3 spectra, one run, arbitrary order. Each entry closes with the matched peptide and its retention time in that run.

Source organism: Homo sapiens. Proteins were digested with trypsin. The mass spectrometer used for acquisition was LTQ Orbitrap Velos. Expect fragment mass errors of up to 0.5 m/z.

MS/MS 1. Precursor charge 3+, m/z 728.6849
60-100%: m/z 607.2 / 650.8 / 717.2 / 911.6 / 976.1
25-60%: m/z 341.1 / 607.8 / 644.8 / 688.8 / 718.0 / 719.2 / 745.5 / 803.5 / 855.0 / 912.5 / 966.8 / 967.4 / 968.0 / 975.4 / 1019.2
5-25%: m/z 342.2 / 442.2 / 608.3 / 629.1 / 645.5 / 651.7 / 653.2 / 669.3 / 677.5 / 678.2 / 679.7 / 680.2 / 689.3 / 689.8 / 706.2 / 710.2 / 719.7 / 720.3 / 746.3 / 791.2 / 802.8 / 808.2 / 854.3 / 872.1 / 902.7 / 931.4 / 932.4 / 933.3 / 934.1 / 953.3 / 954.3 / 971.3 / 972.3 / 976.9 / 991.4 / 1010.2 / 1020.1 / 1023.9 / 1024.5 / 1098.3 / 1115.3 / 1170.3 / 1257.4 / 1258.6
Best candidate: FSQNCDIYPGKDFVQPPTK
Chance of being right: 99%
What each peak is: y4 = 442.2 | y6 = 669.3 | y8 = 931.4 | y11²⁺ = 607.2 | y12²⁺ = 688.8 | y13²⁺ = 745.5 | y14²⁺ = 802.8 | y15²⁺ = 854.3 | y16²⁺ = 911.6 | y17²⁺ = 975.4 | y17³⁺ = 650.8 | y18²⁺ = 1019.2 | b8 = 971.3 | b15²⁺ = 872.1 | y16-H2O²⁺ = 902.7 | b6-NH3 = 678.2 | b7-NH3 = 791.2 | b8-H2O = 953.3 | b8-NH3 = 954.3 | b7 or b14²⁺ = 808.2 | y8 13C = 932.4 | b8 13C = 972.3
Elution time: 26.0 minutes

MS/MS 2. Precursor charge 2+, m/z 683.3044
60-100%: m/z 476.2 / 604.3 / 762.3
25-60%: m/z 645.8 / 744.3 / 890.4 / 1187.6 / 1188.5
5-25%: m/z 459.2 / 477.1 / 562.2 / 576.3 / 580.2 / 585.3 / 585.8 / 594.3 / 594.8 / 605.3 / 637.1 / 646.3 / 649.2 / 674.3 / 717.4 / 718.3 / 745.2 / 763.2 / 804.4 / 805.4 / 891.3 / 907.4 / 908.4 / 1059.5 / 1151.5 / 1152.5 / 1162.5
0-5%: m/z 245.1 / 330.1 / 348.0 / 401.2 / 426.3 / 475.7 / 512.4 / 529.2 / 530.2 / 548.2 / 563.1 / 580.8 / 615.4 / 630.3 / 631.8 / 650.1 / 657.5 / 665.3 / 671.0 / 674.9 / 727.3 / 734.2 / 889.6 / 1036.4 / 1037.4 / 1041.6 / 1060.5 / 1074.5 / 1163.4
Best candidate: DVDECSLKPSICG
Chance of being right: 99%
What each peak is: y5 = 476.2 | y6 = 604.3 | y7 = 717.4 | y8 = 804.4 | y9 = 907.4 | y10 = 1036.4 | y11 = 1151.5 | y11²⁺ = 576.3 | b3 = 330.1 | b4 = 459.2 | b5 = 562.2 | b6 = 649.2 | b7 = 762.3 | b8 = 890.4 | b10 = 1074.5 | b11 = 1187.6 | b11²⁺ = 594.3 | b12²⁺ = 645.8 | b7-H2O = 744.3 | a7 = 734.2 | prec-H2O²⁺ = 674.3 | y5 13C = 477.1 | b5 13C = 563.1 | y6 13C = 605.3 | b6 13C = 650.1 | y7 13C = 718.3 | b7-H2O 13C = 745.2 | b7 13C = 763.2 | y8 13C = 805.4 | b8 13C = 891.3 | y9 13C = 908.4 | y10 13C = 1037.4 | y11 13C = 1152.5 | b11 13C = 1188.5
Elution time: 22.5 minutes

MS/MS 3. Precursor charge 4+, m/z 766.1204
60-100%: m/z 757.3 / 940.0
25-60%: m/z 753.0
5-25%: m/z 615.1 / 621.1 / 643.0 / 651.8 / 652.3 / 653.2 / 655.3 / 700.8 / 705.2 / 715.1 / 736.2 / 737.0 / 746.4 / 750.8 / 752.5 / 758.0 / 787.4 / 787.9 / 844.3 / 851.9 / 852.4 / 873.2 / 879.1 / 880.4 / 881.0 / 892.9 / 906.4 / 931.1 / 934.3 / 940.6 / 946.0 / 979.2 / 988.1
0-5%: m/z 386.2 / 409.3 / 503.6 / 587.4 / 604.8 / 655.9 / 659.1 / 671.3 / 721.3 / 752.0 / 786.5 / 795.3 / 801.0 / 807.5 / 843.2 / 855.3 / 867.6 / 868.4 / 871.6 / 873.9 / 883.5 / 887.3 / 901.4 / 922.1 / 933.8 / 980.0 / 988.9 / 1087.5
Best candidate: ILTVSEEEWNTGETYTCVVAHEALPNR
Chance of being right: 99%
What each peak is: y3 = 386.2 | y12²⁺ = 655.3 | y13²⁺ = 737.0 | y14²⁺ = 787.4 | y15²⁺ = 852.4 | y16²⁺ = 880.4 | y17²⁺ = 931.1 | y18²⁺ = 988.1 | y25³⁺ = 946.0 | b8 = 901.4 | y25-H2O³⁺ = 940.0 | b4-H2O = 409.3 | b8-H2O = 883.5 | b17²⁺ or y18-H2O²⁺ = 979.2
Elution time: 43.0 minutes